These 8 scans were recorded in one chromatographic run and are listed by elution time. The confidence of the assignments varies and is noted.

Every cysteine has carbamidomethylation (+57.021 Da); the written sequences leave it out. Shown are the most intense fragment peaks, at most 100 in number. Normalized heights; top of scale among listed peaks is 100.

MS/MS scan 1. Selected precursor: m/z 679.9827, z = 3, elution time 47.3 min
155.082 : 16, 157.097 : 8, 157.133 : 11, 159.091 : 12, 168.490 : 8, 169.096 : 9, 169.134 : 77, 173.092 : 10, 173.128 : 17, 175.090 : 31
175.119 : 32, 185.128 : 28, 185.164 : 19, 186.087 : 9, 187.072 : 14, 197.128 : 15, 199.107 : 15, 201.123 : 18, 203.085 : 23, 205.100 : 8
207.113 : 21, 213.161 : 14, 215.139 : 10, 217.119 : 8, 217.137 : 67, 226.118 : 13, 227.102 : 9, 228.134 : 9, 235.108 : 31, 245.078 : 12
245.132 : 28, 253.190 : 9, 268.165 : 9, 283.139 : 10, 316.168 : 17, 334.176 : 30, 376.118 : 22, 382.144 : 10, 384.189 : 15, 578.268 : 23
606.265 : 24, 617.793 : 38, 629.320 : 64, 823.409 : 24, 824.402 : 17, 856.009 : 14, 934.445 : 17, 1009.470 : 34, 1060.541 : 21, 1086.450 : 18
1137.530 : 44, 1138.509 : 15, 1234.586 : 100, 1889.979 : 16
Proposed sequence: IMAMEDLPGAGEGHPRDEL [0.90]
Assigned peaks:
int GAG	186.09
a2	217.14
int PGA	226.12
b2	245.13
int LPG	268.17
int PGAG	283.14
b3	316.17
int MED	376.12
y12++	617.79
y5	629.32
y7	823.41
y8-H2O	934.45
y9	1009.47
y11	1137.53
y12	1234.59

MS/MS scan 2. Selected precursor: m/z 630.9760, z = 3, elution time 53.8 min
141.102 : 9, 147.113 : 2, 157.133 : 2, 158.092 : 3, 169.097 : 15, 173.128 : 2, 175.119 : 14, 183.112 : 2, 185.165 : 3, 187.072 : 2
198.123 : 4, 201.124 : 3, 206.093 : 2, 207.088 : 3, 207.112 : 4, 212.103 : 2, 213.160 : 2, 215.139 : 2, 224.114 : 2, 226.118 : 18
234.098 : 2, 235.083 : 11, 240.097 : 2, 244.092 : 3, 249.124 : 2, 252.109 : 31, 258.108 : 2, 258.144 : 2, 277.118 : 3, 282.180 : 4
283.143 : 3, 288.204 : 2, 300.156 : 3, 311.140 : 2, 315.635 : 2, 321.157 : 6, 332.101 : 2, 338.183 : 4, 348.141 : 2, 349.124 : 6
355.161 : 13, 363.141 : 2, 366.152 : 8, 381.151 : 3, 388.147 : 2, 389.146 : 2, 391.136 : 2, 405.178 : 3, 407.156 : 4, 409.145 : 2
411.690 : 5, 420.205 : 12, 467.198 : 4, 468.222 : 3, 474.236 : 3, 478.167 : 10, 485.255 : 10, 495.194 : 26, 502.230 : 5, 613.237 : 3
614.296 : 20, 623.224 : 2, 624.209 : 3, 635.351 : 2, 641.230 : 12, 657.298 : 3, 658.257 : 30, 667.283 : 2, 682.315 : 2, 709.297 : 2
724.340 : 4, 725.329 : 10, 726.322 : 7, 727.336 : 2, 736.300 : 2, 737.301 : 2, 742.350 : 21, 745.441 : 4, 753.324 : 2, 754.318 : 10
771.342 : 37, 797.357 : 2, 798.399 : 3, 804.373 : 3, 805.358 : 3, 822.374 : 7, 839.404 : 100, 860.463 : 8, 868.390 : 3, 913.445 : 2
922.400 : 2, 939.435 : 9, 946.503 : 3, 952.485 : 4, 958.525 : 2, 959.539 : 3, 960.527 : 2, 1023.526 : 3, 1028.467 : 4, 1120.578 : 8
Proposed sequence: NHNEYLPAIPQEFYR [0.99]
Assigned peaks:
int PA-CO	141.10
y1-NH3	158.09
int PA	169.10
y1	175.12
int PQ-CO	198.12
a2	224.11
int PQ	226.12
b2-H2O	234.10
b2-NH3	235.08
int QE-H2O	240.10
int NE	244.09
int EF-CO	249.12
b2	252.11
int QE	258.11
int EF	277.12
int LPA	282.18
int FY-CO	283.14
int FY	311.14
y2-NH3	321.16
y2	338.18
b3-H2O	348.14
b3-NH3	349.12
int PQE	355.16
int HNE-H2O	363.14
b3	366.15
int HNE	381.15
int NEY-H2O	389.15
int QEF	405.18
int NEY	407.16
y6-NH3++	411.69
y6++	420.21
a4	467.20
y3-NH3	468.22
b4-NH3	478.17
y3	485.26
b4	495.19
int PQEF	502.23
y4	614.30
b5-NH3	641.23
b5	658.26
y5-H2O	724.34
y5-NH3	725.33
y5	742.35
b6-H2O	753.32
b6-NH3	754.32
b6	771.34
y6-NH3	822.37
y6	839.40
b7	868.39
b8-NH3	922.40
b8	939.44
y7	952.49
y8	1023.53
y9	1120.58

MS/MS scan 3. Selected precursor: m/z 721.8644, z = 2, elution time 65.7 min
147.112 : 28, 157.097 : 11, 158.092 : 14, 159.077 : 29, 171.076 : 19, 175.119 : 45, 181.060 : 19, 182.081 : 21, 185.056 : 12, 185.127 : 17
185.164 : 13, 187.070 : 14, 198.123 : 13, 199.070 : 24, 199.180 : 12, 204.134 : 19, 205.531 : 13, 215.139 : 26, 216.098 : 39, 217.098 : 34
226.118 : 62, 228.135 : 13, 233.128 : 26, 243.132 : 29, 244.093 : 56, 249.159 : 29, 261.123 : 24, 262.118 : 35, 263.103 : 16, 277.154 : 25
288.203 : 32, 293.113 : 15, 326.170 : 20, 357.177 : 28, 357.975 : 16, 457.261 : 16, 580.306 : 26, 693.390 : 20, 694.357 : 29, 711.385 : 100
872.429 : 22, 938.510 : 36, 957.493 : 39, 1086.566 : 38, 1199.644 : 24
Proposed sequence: NELETYIYELR [0.99]
Assigned peaks:
y1-NH3	158.09
y1	175.12
a2	216.10
b2	244.09
y2	288.20
b3	357.18
y4	580.31
y5	693.39
y7	957.49
y8	1086.57
y9	1199.64

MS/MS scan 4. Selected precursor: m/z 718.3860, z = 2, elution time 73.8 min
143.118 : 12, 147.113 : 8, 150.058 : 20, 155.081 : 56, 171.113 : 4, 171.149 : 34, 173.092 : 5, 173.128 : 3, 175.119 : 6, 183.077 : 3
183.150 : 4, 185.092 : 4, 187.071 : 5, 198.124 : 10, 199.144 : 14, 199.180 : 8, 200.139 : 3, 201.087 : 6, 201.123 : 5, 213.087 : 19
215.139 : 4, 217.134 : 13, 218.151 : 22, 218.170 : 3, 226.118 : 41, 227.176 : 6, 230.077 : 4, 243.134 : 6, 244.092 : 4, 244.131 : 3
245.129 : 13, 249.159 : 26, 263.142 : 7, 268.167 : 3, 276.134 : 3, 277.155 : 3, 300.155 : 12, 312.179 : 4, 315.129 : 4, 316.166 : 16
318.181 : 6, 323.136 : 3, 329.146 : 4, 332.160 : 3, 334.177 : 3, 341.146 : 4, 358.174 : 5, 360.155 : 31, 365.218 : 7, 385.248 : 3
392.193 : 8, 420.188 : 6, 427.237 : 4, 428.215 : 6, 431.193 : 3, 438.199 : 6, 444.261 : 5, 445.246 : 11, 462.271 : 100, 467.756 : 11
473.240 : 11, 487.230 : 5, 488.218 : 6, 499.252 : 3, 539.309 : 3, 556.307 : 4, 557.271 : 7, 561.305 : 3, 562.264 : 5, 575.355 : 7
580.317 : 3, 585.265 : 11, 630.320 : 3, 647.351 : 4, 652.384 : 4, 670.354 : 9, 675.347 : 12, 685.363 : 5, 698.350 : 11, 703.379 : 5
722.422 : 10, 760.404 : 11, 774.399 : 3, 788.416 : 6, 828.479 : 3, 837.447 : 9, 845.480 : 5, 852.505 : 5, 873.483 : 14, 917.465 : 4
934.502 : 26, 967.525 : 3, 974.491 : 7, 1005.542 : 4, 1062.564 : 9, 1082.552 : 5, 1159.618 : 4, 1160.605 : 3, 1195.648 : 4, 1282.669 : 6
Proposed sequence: YLPGAPDFIPFAK [0.99]
Assigned peaks:
y1	147.11
y2-H2O	200.14
y2-NH3	201.12
y2	218.15
int PGA	226.12
a2	249.16
int LPG	268.17
b2	277.16
int PFA	316.17
int GAPD	341.15
int PDF	360.16
y3	365.22
int APDF	431.19
int PGAPD	438.20
y4-H2O	444.26
y4-NH3	445.25
y4	462.27
y8++	467.76
int PDFI	473.24
y5	575.36
y11++	580.32
int PGAPDF	585.27
y6	722.42
y7	837.45
y8	934.50
b9	974.49
y9	1005.54
y10	1062.56
y11	1159.62

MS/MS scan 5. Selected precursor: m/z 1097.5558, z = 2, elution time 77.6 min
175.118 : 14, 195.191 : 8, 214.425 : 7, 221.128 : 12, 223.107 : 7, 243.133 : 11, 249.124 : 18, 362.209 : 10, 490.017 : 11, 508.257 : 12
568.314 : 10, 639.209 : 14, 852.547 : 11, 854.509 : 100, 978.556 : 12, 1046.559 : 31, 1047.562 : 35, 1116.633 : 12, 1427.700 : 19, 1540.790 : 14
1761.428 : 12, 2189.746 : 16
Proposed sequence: TFLEYLGNGETDPEIVQLR [0.90]
Assigned peaks:
y1	175.12
a2	221.13
int LE	243.13
b2	249.12
b3	362.21
y7	854.51
y13	1427.70
y14	1540.79

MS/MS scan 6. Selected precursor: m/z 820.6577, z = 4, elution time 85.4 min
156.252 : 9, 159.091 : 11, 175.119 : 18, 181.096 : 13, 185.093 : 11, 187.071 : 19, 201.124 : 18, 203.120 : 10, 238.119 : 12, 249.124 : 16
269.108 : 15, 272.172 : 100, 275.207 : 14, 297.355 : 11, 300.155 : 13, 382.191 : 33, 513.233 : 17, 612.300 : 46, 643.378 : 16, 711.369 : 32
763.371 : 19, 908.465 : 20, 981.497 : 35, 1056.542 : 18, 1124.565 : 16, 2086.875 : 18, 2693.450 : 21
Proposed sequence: LMHMVVVGGGPTGVEFAGELQDFFEEDIKK [0.60]; or none of these [0.40]
Assigned peaks:
y2	275.21
int GEL	300.16
b3	382.19
b4	513.23
b5	612.30
b6	711.37
y7	908.47
b10	981.50

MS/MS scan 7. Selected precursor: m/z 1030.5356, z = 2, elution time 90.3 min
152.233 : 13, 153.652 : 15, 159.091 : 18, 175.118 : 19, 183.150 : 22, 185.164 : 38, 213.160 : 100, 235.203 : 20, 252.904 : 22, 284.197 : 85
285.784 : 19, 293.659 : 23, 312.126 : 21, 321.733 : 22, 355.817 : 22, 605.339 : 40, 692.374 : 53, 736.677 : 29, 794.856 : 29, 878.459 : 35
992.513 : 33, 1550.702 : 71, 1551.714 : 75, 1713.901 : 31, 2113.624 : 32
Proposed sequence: VLALLGDEEELWSPYGLR [0.90]
Assigned peaks:
imm. W	159.09
y1	175.12
a2	185.16
b2	213.16
b3	284.20
y5	605.34
y6	692.37
y7	878.46
y13	1550.70
y13 13C	1551.71

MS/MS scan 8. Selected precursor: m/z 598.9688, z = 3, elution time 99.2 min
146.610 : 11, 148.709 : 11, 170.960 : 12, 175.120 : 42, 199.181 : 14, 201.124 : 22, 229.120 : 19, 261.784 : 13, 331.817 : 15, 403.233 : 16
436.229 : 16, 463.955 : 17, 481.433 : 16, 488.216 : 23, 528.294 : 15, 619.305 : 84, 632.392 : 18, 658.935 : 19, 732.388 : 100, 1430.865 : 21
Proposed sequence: MGADLIADYIISEVER [0.90]
Assigned peaks:
y1	175.12
int IS	201.12
int DL	229.12
y3	403.23
b5	488.22
y5	619.31
y6	732.39

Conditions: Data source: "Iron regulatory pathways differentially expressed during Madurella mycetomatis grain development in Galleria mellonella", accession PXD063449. Sample organism: Madurella mycetomatis. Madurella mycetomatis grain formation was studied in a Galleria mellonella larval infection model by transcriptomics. The sample: strain: MM55; material: mycelia; treatment: iron limitation; time: 7 days; medium: iron-deplete yeast nitrogen base with glucose and glutamine, pH 6.5; extract: SDS lysate, FASP tryptic digest. The sample was digested using trypsin. Data were collected with HCD fragmentation on Q Exactive.